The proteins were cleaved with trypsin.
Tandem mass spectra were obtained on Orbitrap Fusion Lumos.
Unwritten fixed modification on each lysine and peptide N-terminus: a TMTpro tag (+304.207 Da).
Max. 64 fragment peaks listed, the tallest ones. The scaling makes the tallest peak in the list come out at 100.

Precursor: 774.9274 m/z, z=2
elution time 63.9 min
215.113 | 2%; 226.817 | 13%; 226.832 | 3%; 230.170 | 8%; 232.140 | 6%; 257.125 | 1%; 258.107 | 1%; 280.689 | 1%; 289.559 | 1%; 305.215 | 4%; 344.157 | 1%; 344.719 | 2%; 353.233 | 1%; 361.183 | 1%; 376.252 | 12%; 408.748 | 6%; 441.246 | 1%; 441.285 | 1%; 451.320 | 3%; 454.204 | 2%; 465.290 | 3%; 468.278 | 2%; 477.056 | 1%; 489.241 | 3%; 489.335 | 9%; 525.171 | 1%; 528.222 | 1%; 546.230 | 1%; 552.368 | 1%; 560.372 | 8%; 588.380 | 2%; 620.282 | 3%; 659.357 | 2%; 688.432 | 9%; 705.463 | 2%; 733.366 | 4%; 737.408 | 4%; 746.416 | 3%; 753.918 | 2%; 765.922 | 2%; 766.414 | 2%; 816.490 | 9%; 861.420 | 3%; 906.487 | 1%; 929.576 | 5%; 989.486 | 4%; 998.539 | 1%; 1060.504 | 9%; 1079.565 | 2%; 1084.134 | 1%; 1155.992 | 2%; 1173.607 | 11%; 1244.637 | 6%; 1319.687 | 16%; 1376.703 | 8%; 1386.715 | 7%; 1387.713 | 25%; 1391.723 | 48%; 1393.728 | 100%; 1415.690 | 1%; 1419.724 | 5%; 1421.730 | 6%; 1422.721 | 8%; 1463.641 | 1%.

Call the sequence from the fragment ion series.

In neutral form, the 2+ precursor at m/z 774.9274 has a mass of 1547.840 Da.

Beginning at water plus a proton (19.018), read the y ions from the C-terminus:
y2 232.140: +213.122 = a gap consistent with G + R, or N + V
y3 361.183: +129.043 = E
y4 489.241: +128.058 = Q
y5 620.282: +131.041 = M
y6 733.366: +113.084 = L/I
y7 861.420: +128.054 = Q
y8 989.486: +128.066 = Q
y10 1173.607: +184.121 = a gap consistent with A + L/I
Spacing between the final y ion and MH+: 375.24 = A with the terminal +304.21

For the b series, read from the N-terminus and start from a proton (1.007):
b1 376.252: +375.245 = A with the terminal +304.21
b2 489.335: +113.083 = L/I
b3 560.372: +71.037 = A
b4 688.432: +128.060 = Q
b5 816.490: +128.058 = Q
b6 929.576: +113.086 = L/I

Putting the steps together: ALAQQLMQE{213.122}. This is not a full sequence. Any L could be I.

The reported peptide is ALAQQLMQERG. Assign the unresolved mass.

The gap of 213.122 is RG, calculated 213.123.
The peptide's calculated mass is 1547.841 Da.

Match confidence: 99%
Annotated peaks: {"y2-17": 215.11, "y2": 232.14, "tag ion": 305.22, "y3-17": 344.16, "y3": 361.18, "b1": 376.25, "internal LAQQ": 441.25, "y4": 489.24, "b2": 489.34, "b3": 560.37, "y5": 620.28, "b4": 688.43, "y6": 733.37, "b10^2+": 737.41, "precursor-18^2+": 765.92, "precursor-17^2+": 766.41, "b5": 816.49, "y7": 861.42, "b6": 929.58, "y8": 989.49, "y10": 1173.61}